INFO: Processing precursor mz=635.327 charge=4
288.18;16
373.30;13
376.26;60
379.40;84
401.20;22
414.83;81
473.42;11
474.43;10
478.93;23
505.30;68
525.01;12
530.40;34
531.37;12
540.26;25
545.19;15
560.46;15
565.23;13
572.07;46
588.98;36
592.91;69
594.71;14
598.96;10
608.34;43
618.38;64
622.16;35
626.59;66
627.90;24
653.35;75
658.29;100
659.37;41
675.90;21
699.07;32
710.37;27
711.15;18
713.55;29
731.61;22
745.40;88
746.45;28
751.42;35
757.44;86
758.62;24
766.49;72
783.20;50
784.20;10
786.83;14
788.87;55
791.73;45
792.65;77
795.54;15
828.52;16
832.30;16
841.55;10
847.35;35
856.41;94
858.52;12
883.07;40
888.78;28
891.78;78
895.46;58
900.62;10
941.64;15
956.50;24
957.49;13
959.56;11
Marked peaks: {"y5 or b4": 658.29, "y13++": 856.41, "y6": 745.40, "b5": 757.44, "y14++": 891.78, "y12++": 791.73, "y4": 530.40, "y11++": 699.07, "y6 isotope": 746.45, "b10++": 710.37, "b7": 956.50, "b5 isotope": 758.62, "y3": 401.20, "y2": 288.18, "b6": 828.52, "y9++": 560.46, "b3": 545.19, "y6++": 373.30, "b7 isotope": 957.49, "y7": 858.52, "y4 isotope": 531.37, "y8": 959.56}
Peptide candidates:
#1 [TMT6plex]-DAELVAQWNYC[Carbamidomethyl]TLSQEILR (near certain, 99%)
Mods: a TMT 6/10/11-plex tag on the N-terminus and carbamidomethylation on C11
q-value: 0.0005
Taxon: Homo sapiens
Observed mass: 2537.279 Da
Residues whose order the peaks leave open: D1-E3, L4-V5, N9-Y10, S14-Q15, L18-R19

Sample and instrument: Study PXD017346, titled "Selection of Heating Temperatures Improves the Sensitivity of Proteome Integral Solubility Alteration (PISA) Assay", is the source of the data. The material is from Homo sapiens. Conditions of this sample: material: cell line lysate. The digesting enzyme was trypsin. MS instrument: Orbitrap Fusion | fragmentation: CID. Fragment masses are of low resolution, good to about 0.5 m/z.